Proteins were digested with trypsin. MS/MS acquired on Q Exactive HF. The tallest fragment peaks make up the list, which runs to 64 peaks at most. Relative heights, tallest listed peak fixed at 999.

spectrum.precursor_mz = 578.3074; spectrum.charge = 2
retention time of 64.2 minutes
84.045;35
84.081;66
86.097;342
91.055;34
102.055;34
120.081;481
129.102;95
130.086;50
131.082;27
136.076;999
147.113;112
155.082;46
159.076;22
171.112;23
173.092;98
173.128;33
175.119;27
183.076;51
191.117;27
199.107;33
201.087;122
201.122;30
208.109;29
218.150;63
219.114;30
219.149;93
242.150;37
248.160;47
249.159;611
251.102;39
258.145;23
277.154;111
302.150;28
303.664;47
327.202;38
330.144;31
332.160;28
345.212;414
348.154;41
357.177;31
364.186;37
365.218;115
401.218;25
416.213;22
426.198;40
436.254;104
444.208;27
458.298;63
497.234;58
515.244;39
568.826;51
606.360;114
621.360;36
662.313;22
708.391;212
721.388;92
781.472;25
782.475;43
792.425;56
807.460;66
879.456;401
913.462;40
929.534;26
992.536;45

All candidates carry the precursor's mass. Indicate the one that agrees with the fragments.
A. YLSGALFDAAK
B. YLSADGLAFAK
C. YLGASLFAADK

B
b and y ions that find a matching peak: 7 for A, 11 for B and 4 for C.

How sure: 0.99
Explained peaks: [(147.113, "y1"), (218.150, "y2"), (365.218, "y3"), (436.254, "y4"), (606.360, "y6"), (721.388, "y7"), (792.425, "y8"), (879.456, "y9"), (992.536, "y10"), (277.154, "b2"), (364.186, "b3"), (129.102, "y1-H2O"), (130.086, "y1-NH3"), (201.122, "y2-NH3"), (249.159, "a2"), (131.082, "int SA-CO"), (159.076, "int SA"), (171.112, "int GL"), (191.117, "int AF-CO"), (219.114, "int AF"), (242.150, "int GLA"), (357.177, "int ADGL"), (84.081, "immonium K-NH3"), (86.097, "immonium L/I"), (120.081, "immonium F"), (136.076, "immonium Y")]